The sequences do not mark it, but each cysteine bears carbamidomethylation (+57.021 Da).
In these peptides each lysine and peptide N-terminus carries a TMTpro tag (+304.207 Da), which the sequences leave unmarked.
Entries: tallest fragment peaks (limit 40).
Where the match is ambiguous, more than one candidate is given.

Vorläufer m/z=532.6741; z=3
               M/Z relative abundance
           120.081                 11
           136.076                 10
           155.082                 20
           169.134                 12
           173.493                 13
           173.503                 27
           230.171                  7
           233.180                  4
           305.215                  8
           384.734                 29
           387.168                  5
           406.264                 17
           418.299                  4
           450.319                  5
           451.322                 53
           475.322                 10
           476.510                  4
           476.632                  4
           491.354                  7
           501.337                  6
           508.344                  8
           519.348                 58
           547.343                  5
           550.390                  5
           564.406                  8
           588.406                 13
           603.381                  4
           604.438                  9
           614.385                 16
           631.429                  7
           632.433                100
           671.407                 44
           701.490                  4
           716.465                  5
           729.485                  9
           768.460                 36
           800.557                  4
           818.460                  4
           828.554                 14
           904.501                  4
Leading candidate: TLLPVPGYK
How sure: 0.99
Modified residues: only the fixed ones; Formula: C64[13C]14H128N12[15N]4O18; Precursor mass error: +3.8 ppm; Bonds covered: 8 of 8; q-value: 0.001; Observed mass: 1595.000 Da; Residues the ladder does not order: none
Identified fragments: y1 +K = 451.322 | y2 +Y = 614.385 | y3 +G = 671.407 | y4 +P = 768.460 | y4^2 = 384.734 | b1 +T = 406.264 | b2 +L = 519.348 | b3 +L = 632.433 | b4 +P = 729.485 | b5 +V = 828.554 | b2-H2O = 501.337 | a2 = 491.354 | a3 = 604.438 | a4 = 701.490 | a5 = 800.557 | int. PG = 155.082 | imm. Y = 136.076 | tag ion = 305.215

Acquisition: The sample derives from Mus musculus. Digest: trypsin. Instrument = Orbitrap Fusion; fragmentation = HCD.